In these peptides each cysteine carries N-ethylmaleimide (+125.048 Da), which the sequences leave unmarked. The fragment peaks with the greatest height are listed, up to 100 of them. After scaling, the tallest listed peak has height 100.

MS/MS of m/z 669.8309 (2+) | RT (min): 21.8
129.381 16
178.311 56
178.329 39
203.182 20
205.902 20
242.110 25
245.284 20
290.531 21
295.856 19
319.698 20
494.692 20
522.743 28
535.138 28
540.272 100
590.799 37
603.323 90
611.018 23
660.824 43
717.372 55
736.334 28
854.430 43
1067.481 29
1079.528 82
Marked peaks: 242.11 b3-H2O; 540.27 y9(2+); 590.80 y10(2+); 603.32 y5; 660.82 precursor-H2O(2+); 717.37 y6; 736.33 b7; 854.43 y7; 1067.48 b10; 1079.53 y9
Leading candidate: GTTPQHNPYAPR 99%
Chemical formula: C58H87N19O18; Calculated monoisotopic mass: 1337.6476 Da; Mass error: -0.3 ppm; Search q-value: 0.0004; Residues whose order the peaks leave open: G1-T2, P4-Q5, P8-A10, P11-R12

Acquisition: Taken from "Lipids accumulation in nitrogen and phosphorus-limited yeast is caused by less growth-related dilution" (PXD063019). The study's record names Yarrowia lipolytica and Rhodotorula toruloides. Conditions of this sample: strain: IFO0880; material: cells; method: label-free data-dependent acquisition, Orbitrap Fusion Lumos. The proteins underwent trypsin digestion. Ions fragmented via HCD.